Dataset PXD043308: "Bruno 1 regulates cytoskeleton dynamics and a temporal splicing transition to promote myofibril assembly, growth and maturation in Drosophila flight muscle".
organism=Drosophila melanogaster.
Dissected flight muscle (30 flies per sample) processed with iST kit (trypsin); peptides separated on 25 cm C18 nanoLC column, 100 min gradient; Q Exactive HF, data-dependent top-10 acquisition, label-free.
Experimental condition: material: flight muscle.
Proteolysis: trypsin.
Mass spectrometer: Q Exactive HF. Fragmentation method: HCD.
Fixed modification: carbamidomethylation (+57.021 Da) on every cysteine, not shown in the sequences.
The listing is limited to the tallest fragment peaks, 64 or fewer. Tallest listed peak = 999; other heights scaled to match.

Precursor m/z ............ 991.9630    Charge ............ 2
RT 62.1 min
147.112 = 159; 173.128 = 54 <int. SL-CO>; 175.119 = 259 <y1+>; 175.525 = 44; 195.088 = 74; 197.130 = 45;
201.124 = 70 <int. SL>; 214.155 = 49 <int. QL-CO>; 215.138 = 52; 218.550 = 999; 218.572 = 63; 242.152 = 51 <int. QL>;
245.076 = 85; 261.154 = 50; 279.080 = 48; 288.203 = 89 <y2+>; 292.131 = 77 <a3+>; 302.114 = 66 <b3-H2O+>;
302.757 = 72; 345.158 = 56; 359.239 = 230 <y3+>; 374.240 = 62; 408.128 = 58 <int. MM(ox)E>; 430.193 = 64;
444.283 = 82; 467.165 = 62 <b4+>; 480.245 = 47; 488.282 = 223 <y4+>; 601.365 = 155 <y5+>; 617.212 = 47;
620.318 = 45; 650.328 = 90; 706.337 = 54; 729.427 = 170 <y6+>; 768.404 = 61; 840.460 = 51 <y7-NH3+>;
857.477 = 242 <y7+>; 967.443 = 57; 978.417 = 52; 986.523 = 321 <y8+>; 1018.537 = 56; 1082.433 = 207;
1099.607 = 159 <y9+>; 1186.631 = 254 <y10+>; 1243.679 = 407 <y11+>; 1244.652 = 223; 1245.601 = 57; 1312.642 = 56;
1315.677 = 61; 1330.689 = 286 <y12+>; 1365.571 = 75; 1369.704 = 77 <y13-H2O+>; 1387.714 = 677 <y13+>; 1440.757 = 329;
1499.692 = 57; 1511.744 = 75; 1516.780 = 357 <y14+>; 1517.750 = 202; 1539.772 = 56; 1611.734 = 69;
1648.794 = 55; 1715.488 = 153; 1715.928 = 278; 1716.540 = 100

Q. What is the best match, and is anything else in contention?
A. TSMM(ox)EGSGSLEQQLEALR
ID confidence: strong

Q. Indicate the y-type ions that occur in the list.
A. y1, y2, y3, y4, y5, y6, y7, y8, y9, y10, y11, y12, y13 and y14.

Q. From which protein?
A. Spectrin alpha chain (alpha-Spec, P13395), residues 2174 to 2191.

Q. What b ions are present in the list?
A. b4.